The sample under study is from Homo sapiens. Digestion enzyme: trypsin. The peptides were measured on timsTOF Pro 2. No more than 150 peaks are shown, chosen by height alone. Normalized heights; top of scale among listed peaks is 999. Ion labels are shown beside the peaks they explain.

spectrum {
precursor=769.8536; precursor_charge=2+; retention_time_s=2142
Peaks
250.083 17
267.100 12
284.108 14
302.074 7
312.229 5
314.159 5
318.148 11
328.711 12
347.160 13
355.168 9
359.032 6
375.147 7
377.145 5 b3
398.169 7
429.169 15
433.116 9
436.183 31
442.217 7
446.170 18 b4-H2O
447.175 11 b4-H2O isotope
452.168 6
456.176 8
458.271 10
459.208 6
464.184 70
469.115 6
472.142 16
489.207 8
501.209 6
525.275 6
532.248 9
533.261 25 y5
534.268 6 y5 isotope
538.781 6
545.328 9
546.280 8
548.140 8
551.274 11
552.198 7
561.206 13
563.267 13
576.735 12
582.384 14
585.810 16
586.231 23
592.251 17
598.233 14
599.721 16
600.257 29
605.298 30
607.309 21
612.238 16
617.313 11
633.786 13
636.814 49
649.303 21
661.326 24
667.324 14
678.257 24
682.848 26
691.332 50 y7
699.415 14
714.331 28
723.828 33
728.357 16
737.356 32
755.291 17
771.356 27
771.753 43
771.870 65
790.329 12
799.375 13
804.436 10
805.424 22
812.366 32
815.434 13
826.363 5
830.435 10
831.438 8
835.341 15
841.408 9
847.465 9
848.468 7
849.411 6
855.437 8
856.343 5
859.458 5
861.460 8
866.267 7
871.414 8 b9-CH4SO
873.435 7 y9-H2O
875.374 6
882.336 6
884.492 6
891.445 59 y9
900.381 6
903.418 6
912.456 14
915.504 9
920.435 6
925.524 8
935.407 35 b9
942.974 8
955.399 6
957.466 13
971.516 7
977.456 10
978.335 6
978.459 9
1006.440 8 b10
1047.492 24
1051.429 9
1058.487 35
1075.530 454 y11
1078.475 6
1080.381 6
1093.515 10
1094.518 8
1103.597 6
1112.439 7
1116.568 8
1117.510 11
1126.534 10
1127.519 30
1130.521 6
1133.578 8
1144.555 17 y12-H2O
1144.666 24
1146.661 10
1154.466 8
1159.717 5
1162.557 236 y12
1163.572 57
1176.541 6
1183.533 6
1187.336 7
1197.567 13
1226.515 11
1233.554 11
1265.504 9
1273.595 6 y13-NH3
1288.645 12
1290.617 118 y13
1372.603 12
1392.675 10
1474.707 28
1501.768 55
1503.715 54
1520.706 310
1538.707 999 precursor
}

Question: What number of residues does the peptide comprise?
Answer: Residues: 15.

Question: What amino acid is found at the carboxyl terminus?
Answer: Arginine, written R.

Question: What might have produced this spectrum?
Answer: M(+15.99)TQSPSSLSASVGDR
Match probability: 99%

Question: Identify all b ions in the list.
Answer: b3, b9 and b10.

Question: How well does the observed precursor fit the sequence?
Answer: The theoretical value, m/z 769.8594, yields a relative error of -7.5 ppm.